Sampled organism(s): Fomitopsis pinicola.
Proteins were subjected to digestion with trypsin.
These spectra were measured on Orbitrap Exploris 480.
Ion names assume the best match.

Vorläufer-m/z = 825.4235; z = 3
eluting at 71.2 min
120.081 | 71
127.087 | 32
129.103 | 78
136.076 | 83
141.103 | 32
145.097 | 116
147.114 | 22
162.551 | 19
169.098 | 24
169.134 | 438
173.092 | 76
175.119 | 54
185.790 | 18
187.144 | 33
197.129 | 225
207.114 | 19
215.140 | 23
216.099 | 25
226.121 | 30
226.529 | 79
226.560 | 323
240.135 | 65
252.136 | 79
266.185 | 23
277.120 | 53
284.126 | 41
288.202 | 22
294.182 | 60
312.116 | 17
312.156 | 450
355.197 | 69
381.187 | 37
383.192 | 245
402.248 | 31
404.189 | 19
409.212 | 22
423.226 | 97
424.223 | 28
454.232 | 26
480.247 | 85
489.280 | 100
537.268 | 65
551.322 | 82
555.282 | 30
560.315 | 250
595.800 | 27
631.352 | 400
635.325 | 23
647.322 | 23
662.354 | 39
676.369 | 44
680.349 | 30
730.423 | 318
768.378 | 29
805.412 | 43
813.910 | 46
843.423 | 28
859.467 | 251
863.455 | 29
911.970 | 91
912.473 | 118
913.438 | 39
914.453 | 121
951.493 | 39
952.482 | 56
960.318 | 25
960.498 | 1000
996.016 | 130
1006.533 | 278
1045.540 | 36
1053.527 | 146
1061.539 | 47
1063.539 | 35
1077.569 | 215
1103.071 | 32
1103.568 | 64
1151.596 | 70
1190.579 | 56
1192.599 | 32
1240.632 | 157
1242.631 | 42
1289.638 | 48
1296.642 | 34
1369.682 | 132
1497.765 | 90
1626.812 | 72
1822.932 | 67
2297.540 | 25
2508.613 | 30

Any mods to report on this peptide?
Negative.

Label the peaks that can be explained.
175.119 y1
288.202 y2
402.248 y3
489.280 y4
560.315 y5
631.352 y6
730.423 y7
859.467 y8
1006.533 y9
1077.569 y10
1240.632 y11
1369.682 y12
1497.765 y13
1626.812 y14
813.910 y14^2+
1822.932 y16
911.970 y16^2+
960.498 y17^2+
996.016 y18^2+
1053.527 y19^2+
1103.071 y20^2+
1151.596 y21^2+
173.092 b2
555.282 b6
951.493 y17-H2O^2+
252.136 b3-H2O
537.268 b6-H2O
145.097 a2
141.103 internal AP-CO
169.098 internal AP
169.134 internal PV-CO
197.129 internal PV
277.120 internal FE
284.126 internal DAP
294.182 internal PPV
312.156 internal PVD
383.192 internal PVDA
423.226 internal PPVE
480.247 internal PVDAP
551.322 internal PPVEK
120.081 immonium F
136.076 immonium Y
912.473 y16^2+ M+1
1103.568 y20^2+ M+1

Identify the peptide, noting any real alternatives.
ATPVDAPPVEKEYAFEVAASNLR [very high, 99%]

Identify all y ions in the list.
y1, y2, y3, y4, y5, y6, y7, y8, y9, y10, y11, y12, y13, y14, y16, y17, y18, y19, y20 and y21.

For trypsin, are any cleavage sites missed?
1: after K11.

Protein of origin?
Uncharacterized protein (FOMPIDRAFT_1022658, S8ECR4, Fomitopsis schrenkii), residues 47 to 69.

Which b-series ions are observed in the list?
b2 and b6.